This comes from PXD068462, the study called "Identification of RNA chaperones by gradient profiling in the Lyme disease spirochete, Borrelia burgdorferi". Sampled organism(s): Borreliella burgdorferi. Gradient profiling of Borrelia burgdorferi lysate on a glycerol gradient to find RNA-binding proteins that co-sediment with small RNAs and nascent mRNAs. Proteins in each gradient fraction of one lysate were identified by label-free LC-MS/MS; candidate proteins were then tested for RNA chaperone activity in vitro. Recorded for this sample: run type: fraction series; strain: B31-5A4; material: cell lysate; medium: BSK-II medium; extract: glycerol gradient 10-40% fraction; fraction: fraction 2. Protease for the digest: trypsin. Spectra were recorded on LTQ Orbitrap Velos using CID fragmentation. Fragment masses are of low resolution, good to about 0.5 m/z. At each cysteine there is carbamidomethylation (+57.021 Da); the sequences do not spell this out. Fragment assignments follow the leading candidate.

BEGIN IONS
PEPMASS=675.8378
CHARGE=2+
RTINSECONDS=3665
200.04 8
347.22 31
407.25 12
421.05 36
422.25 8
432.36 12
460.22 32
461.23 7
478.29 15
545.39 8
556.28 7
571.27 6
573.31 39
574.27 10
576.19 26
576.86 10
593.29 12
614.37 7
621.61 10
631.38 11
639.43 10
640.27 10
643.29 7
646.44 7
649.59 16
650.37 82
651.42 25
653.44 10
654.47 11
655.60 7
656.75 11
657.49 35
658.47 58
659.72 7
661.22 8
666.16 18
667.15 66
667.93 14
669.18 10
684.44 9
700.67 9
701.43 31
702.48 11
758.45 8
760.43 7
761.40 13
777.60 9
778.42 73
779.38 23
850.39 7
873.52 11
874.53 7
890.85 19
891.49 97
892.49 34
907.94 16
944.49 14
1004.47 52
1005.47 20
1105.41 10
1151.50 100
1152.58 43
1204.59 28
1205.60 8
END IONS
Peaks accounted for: none made
Sequence: no peptide assigned
Neutral mass: 1349.661 Da